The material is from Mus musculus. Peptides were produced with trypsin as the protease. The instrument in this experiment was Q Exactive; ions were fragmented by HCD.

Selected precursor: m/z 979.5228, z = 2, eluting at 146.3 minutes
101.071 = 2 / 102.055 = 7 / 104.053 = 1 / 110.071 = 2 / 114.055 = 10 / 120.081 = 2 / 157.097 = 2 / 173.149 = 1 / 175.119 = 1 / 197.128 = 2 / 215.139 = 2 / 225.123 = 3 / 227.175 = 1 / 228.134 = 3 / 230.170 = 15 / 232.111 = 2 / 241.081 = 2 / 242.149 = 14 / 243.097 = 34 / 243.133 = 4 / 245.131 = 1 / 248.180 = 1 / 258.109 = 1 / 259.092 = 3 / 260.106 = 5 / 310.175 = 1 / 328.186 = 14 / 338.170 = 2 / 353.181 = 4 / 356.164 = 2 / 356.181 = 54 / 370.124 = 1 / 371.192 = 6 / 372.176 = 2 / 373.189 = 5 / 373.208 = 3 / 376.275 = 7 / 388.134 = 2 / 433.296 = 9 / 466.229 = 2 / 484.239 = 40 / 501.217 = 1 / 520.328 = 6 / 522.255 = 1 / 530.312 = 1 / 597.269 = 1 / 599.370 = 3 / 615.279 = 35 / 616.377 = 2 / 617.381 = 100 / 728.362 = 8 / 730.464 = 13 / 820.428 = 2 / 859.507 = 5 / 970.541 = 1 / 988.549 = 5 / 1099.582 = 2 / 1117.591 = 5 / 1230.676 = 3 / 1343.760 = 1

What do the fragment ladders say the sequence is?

Precursor (2+) at m/z 979.5228: neutral mass 1957.031 Da.

y series (read from the C-terminus; start 19.018, water plus a proton):
y1 376.275: +357.257 = K(+229.16)
y2 433.296: +57.021 = G
y3 520.328: +87.032 = S
y4 617.381: +97.053 = P
y5 730.464: +113.083 = L/I
y6 859.507: +129.043 = E
y7 988.549: +129.042 = E
y8 1117.591: +129.042 = E
y9 1230.676: +113.085 = L/I
y10 1343.760: +113.084 = L/I
Remainder from the last y ion to MH+: 614.28 = an unresolved gap

b series (read from the N-terminus; start 1.007, a proton):
b1 114.055: +113.048 = A with the terminal +42.01
b2 243.097: +129.042 = E
b3 356.181: +113.084 = L/I
b4 484.239: +128.058 = Q
b5 615.279: +131.040 = M
b6 728.362: +113.083 = L/I

So the match is [Acetyl]-AELQMLLEEEIPSGK[TMT6plex], and its mass works out to 1957.028 Da. These steps cannot tell L from I.

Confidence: almost certain, 99%
Ion assignments:
376.28,y1
433.30,y2
520.33,y3
617.38,y4
730.46,y5
859.51,y6
988.55,y7
1117.59,y8
1230.68,y9
1343.76,y10
114.06,b1
243.10,b2
356.18,b3
484.24,b4
615.28,b5
728.36,b6
599.37,y4-H2O
970.54,y7-H2O
1099.58,y8-H2O
338.17,b3-H2O
466.23,b4-H2O
597.27,b5-H2O
328.19,a3
215.14,int. EL-CO
225.12,int. EL-H2O
227.18,int. LL
232.11,int. QM-CO
241.08,int. EE-H2O
242.15,int. LQ
243.13,int. EL
245.13,int. ML
259.09,int. EE
260.11,int. QM
353.18,int. ELQ-H2O
370.12,int. EEE-H2O
371.19,int. ELQ
372.18,int. LEE
373.19,int. LQM
388.13,int. EEE
501.22,int. LEEE
101.07,immonium Q
102.06,immonium E
104.05,immonium M
230.17,whole tag